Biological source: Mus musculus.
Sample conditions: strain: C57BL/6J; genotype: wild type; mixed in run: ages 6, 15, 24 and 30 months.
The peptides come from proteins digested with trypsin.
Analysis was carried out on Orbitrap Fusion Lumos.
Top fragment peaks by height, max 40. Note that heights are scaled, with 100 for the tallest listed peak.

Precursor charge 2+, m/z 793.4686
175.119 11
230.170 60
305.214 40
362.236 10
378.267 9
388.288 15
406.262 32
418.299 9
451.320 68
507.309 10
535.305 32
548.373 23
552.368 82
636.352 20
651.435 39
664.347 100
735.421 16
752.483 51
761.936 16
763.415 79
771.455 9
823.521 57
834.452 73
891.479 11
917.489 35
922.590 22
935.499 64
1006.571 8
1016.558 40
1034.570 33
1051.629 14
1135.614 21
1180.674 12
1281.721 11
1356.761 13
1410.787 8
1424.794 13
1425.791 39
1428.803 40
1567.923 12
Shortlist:
#1 (tmtpro)-TEEVATVTK(tmtpro) [firm, 99%]
Modified residues: a TMTpro tag on the N-terminus and a TMTpro tag on K9 | Theoretical neutral mass: 1584.9220 Da | Mass error: +0.4 ppm | Share of listed intensity explained: 76% | Protein: Protein 4.1 (Epb41, A0A068WAQ5) | Residues: 486-494 | Taxon: Mus musculus | Precursor neutral mass: 1584.923 Da | Residues the ladder does not order: none
Fragment ions: cleaved tag at 305.214 | a1 at 378.267 | b1 at 406.262 | y1 at 451.320 | a2 at 507.309 | b2 at 535.305 | y2 at 552.368 | a3 at 636.352 | y3 at 651.435 | b3 at 664.347 | a4 at 735.421 | y4 at 752.483 | b4 at 763.415 | y5 at 823.521 | b5 at 834.452 | b6-H2O at 917.489 | y6 at 922.590 | b6 at 935.499 | a7 at 1006.571 | b7-H2O at 1016.558 | b7 at 1034.570 | y7 at 1051.629 | b8 at 1135.614 | y8 at 1180.674